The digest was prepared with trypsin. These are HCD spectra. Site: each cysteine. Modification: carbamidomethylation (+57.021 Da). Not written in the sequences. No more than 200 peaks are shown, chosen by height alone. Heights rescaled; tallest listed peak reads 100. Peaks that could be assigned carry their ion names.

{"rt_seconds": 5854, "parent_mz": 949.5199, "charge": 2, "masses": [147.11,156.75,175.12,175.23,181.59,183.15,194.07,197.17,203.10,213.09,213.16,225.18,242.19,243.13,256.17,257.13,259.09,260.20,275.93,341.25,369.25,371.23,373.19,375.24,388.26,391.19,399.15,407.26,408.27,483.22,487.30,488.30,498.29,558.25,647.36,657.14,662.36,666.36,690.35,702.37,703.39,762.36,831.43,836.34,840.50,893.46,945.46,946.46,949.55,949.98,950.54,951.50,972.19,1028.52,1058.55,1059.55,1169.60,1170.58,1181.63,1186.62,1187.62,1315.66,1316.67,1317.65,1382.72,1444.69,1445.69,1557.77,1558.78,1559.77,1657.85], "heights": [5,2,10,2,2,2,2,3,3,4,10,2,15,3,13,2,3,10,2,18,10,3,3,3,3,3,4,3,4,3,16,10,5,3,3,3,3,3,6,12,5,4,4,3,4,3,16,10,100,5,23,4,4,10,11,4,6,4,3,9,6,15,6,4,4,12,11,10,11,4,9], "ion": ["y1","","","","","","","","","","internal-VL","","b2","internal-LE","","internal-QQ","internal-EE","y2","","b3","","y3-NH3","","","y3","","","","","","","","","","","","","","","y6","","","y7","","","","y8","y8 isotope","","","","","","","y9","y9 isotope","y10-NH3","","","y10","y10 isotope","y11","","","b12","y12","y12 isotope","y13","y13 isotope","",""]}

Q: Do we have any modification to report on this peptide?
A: No modification to report.

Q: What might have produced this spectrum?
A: IKVLEEQINEGEQQLK (confidence 99%)